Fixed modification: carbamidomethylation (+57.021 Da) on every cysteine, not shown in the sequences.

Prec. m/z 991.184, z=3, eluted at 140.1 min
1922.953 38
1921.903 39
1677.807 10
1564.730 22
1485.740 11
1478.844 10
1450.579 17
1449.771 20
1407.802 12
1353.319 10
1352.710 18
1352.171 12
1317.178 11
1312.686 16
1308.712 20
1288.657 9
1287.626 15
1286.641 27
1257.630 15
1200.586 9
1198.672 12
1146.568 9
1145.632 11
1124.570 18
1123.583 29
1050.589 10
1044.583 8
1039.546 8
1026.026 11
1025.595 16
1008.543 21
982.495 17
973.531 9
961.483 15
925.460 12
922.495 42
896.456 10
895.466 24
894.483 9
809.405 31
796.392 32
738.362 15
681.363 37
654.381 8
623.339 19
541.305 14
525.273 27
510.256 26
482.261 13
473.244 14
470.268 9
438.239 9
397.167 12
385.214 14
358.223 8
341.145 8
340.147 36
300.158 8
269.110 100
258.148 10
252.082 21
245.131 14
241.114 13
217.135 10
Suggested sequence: MHAGLIDAIKPFLDYYDLVDGVSYQK (confidence 0.99)
Elemental formula: C138H207N31O40S
Theoretical neutral mass: 2970.4837 Da
Matched intensity: 59%
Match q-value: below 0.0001
Protein match: Torsin-1A (TOR1A, O14656)
Location: 175-200
Peak assignments:
* 438.239 = y3
* 525.273 = y4
* 681.363 = y6
* 796.392 = y7
* 895.466 = y8
* 1008.543 = y9
* 1123.583 = y10
* 1286.641 = y11
* 1564.730 = y13
* 1677.807 = y14
* 961.483 = y16++
* 269.110 = b2
* 340.147 = b3
* 397.167 = b4
* 510.256 = b5
* 623.339 = b6
* 738.362 = b7
* 809.405 = b8
* 922.495 = b9
* 1050.589 = b10
* 1407.802 = b13
* 982.495 = b17++
* 258.148 = y2-NH3
* 241.114 = a2
* 482.261 = a5
* 217.135 = internal PF-CO
* 245.131 = internal PF
* 300.158 = internal IDA
* 385.214 = internal LVDG
* 473.244 = internal PFLD

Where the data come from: The sample derives from Homo sapiens. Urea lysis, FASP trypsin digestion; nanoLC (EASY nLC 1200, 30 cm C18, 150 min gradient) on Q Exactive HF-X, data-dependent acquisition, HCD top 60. Sample conditions: strain: HK-2; material: cells. Peptides were generated by digestion with trypsin. Fragmentation | HCD.